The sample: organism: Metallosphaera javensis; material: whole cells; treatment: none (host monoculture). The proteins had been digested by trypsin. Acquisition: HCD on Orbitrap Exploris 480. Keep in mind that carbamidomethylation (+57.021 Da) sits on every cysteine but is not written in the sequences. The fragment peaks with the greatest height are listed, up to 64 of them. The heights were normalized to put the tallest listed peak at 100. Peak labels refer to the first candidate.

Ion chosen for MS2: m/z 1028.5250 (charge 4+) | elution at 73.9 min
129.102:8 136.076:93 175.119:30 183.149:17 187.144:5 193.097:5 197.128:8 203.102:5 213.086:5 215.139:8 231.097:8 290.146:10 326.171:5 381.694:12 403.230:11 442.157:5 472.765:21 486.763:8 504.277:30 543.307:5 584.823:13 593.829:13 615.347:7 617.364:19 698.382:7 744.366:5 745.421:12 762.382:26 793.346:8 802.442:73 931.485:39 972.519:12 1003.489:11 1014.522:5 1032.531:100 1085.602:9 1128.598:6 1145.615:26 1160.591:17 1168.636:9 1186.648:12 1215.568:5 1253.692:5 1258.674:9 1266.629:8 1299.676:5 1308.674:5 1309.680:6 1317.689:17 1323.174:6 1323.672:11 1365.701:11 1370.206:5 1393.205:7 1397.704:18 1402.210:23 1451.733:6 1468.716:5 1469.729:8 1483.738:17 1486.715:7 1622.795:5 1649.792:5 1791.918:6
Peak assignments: imm Y = 136.08; y1 = 175.12; internal-IT-CO = 187.14; internal-IT-H2O = 197.13; internal-TE-CO = 203.10; internal-PD = 213.09; internal-IT = 215.14; internal-TE = 231.10; y2 = 290.15; internal-IPD = 326.17; b7 2+ = 381.69; y3 = 403.23; internal-PNDD = 442.16; b9 2+ = 486.76; y4 = 504.28; b10 2+ = 543.31; b11-H2O 2+ = 584.82; b11 2+ = 593.83; b6 = 615.35; y5 = 617.36; b7-CH4SO = 698.38; b7-H2O = 744.37; y6 = 745.42; b7 = 762.38; y7 = 802.44; y8 = 931.49; b9 = 972.52; y9-H2O = 1014.52; y9 = 1032.53; b10 = 1085.60; y10-NH3 = 1128.60; y10 = 1145.62; b21 2+ = 1160.59; b11-H2O = 1168.64; b11 = 1186.65; b12-CH4SO = 1253.69; b23 2+ = 1266.63; b12-H2O = 1299.68; y11 = 1308.67; y11 iso1 = 1309.68; b12 = 1317.69; b24 2+ = 1323.17; b24 2+ iso1 = 1323.67; y12 = 1365.70; b26-H2O 2+ = 1393.21; y25 2+ = 1397.70; b26 2+ = 1402.21; b27 2+ = 1483.74; y16 = 1791.92
Rank 1: KGSITQM(ox)PILTMPNDDITHPIPDLTGYITEGQITLDR
Estimated probability: 99%
Also possible: nothing close
Modified residues: oxidation on M7
Precursor mass error: +1.4 ppm
Bond coverage: 21 of 36
Measured neutral mass: 4110.071 Da
Order not shown by the fragments: K1-Q6, P8-I9, P13-I21, P22-D23